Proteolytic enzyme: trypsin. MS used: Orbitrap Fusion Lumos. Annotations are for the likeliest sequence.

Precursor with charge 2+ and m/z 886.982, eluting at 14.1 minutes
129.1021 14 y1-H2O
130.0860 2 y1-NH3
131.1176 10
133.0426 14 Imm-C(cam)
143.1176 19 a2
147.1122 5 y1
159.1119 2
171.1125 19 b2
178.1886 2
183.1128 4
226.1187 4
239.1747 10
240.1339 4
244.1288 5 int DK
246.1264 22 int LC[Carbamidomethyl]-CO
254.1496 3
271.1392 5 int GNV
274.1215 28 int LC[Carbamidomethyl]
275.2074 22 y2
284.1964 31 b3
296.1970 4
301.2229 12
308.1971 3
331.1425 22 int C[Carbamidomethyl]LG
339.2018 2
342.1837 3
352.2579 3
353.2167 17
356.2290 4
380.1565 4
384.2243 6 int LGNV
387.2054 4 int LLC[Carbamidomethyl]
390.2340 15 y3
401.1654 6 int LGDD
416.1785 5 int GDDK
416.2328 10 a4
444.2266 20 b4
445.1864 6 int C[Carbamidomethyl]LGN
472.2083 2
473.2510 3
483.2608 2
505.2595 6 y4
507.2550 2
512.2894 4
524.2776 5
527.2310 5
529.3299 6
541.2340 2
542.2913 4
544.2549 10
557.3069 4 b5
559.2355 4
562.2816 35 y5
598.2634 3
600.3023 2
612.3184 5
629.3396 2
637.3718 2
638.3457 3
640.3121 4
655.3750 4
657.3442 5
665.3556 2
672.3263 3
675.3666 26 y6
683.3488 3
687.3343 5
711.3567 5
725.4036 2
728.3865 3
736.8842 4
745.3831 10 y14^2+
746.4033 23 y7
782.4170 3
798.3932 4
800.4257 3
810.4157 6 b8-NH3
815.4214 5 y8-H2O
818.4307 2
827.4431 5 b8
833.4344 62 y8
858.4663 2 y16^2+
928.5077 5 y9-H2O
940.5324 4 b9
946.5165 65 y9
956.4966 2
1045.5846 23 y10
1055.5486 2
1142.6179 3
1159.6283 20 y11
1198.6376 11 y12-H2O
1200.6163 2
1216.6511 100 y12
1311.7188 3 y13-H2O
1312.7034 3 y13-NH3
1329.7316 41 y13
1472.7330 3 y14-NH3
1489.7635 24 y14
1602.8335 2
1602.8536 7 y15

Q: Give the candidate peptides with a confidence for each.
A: GLLC[Carbamidomethyl]LGNVISALGDDKK
Confidence in the match: confident, 99%

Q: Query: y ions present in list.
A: y1, y2, y3, y4, y5, y6, y7, y8, y9, y10, y11, y12, y13, y14, y15 and y16.

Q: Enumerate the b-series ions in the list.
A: b2, b3, b4, b5, b8 and b9.